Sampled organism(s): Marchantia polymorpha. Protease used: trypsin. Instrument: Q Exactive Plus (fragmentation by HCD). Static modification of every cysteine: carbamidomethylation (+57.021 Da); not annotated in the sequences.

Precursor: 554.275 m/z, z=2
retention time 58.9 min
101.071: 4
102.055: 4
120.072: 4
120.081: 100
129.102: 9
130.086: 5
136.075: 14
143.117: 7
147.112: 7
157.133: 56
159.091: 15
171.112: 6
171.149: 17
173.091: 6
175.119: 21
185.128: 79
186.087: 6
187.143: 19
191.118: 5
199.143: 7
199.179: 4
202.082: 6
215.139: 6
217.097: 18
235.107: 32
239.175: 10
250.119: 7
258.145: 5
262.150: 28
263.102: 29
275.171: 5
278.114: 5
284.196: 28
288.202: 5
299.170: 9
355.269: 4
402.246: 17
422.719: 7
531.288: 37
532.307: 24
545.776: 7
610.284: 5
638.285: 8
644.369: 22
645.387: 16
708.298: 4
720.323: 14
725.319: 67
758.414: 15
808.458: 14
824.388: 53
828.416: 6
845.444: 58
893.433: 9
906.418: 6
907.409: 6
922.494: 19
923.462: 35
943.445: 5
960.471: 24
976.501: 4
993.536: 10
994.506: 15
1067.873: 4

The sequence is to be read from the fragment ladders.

Neutral mass 1106.535 Da (precursor m/z 554.275, 2+).

Here is the y series, read from the C-terminus and starting from water plus a proton (19.018):
y1 175.119: +156.101 = R
y2 288.202: +113.083 = L/I
y3 402.246: +114.044 = N
y4 531.288: +129.042 = E
y5 644.369: +113.081 = L/I
y6 758.414: +114.045 = N
y7 845.444: +87.030 = S
y8 960.471: +115.027 = D
What is left from the last y ion to MH+: 147.07 = F

Spectrum assigned to FDSNLENLR (calc. 1106.536 Da). Caveat: nothing in these steps tells L from I.

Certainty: 0.99
Assigned peaks: {"imm. E": 102.055, "imm. F": 120.081, "y1": 175.119, "a2": 235.107, "b2": 263.102, "y2": 288.202, "y3": 402.246, "y4": 531.288, "y5": 644.369, "y6": 758.414, "y7-NH3": 828.416, "y7": 845.444, "y8-NH3": 943.445, "y8": 960.471}
Likely co-fragmented peptide: IANYISGLQK (2+), giving y1 147.112, b2 185.128, y2 275.171, b3 299.170, y5 532.307, y6 645.387, y7 808.458, y8 922.494, y9 993.536